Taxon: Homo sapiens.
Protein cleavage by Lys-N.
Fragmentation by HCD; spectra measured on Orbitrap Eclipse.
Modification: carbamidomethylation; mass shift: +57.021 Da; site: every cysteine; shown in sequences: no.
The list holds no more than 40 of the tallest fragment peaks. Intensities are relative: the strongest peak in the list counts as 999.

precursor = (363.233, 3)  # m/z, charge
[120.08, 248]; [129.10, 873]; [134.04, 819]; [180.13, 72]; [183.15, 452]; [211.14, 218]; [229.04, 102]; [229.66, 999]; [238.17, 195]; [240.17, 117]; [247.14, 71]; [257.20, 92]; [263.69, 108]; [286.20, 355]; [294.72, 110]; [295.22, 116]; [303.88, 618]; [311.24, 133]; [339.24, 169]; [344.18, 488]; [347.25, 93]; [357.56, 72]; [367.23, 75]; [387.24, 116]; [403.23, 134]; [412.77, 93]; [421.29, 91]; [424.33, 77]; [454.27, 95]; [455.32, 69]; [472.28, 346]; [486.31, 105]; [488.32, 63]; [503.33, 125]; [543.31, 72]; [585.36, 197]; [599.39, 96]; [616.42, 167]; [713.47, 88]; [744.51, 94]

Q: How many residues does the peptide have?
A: It contains 9 residues.

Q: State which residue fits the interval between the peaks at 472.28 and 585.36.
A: The two peaks differ by 113.08; this matches leucine or isoleucine (L/I), residue mass 113.08.

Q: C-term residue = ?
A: Aspartate (D)

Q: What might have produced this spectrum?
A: KKFVIKPID
Est. probability: 99%

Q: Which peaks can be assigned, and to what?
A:
ion	m/z
y1	134.04
y3	344.18
y4	472.28
y5	585.36
b2	257.20
b2++	129.10
b4	503.33
b5	616.42
b6	744.51
b7++	421.29
y4-H2O	454.27
b2-NH3	240.17
b3-NH3	387.24
b4-NH3	486.31
b5-NH3	599.39
b7-NH3++	412.77
p-NH3+++	357.56
int PI-CO	183.15
int PI	211.14
int FV	247.14
int IKP	339.24
int KFVI	488.32
immonium F	120.08